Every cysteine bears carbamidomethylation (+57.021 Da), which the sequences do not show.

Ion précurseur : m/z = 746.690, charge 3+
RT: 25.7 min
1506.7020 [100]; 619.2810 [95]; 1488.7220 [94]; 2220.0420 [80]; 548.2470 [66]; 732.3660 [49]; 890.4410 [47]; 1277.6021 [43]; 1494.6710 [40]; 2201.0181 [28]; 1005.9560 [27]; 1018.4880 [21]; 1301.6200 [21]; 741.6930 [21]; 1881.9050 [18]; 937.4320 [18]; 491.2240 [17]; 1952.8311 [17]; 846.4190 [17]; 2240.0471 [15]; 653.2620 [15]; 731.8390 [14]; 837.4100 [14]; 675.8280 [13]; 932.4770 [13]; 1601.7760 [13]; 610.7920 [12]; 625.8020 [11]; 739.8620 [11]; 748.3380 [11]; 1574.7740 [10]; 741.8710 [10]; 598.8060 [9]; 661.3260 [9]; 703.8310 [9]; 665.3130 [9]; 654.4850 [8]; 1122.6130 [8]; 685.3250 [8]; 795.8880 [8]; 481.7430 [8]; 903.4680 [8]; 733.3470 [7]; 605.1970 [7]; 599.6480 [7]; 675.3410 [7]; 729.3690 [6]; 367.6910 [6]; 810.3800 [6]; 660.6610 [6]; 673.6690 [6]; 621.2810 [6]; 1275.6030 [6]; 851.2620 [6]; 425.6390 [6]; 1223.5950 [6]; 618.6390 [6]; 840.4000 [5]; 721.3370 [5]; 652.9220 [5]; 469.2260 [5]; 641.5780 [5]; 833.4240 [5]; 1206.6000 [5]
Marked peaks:
| m/z | ion |
|---|---|
| 1506.7020 | b15 |
| 619.2810 | y7 |
| 548.2470 | y6 |
| 732.3660 | y8 |
| 890.4410 | y10 |
| 1277.6021 | b12 |
| 1005.9560 | y21^2 |
| 1018.4880 | y12 |
| 1301.6200 | y14 |
| 1881.9050 | y20 |
| 937.4320 | b9 |
| 491.2240 | y5 |
| 837.4100 | b17-NH3^2 |
| 1601.7760 | b16-H2O |
| 610.7920 | b11^2 |
| 810.3800 | b16^2 |
| 469.2260 | b9^2 |
| 833.4240 | y9 |
Plausible peptides:
1) NLEEIHGGSPWGAGTIAGGDGSR	99%
Mods: none
Formula: C94H144N30O34
Share of listed intensity explained: 48%

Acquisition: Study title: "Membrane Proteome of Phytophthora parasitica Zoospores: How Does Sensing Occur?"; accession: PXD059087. Biological source: Phytophthora nicotianae. Experimental condition: material: zoospore flagella membrane fraction; time: zoospore stage; medium: V8 liquid medium, then 2% water agar for 7 days, zoospores released in water; extract: membrane-enriched (Mem-PER), SDS-PAGE gel band in-gel tryptic digest. Cleaved with trypsin. Acquisition instrument: timsTOF Pro.